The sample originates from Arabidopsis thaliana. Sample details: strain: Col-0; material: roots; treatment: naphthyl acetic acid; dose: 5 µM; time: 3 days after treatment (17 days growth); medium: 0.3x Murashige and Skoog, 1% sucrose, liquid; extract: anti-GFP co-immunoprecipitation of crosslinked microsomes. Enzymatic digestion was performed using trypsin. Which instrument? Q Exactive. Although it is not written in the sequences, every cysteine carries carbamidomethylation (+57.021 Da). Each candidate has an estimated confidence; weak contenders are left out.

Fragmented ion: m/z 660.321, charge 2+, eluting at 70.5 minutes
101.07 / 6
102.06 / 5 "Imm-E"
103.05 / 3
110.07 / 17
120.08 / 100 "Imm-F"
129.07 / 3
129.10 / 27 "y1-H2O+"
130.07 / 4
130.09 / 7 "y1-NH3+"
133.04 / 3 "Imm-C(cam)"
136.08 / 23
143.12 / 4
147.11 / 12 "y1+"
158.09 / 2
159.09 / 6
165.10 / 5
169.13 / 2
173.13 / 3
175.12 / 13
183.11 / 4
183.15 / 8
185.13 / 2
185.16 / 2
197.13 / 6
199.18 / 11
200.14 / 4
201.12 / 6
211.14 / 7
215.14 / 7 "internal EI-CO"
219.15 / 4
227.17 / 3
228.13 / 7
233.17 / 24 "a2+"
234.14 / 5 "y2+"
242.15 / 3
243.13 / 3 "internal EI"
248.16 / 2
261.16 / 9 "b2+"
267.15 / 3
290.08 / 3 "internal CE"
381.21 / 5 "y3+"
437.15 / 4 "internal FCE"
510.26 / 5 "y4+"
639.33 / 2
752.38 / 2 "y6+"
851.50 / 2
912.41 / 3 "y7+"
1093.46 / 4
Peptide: LFFCEIEFSK
Estimated probability: 99%
Theoretical neutral mass: 1318.6268 Da
Explained intensity: 57%
Residues the ladder does not order: L1-F2, E5-I6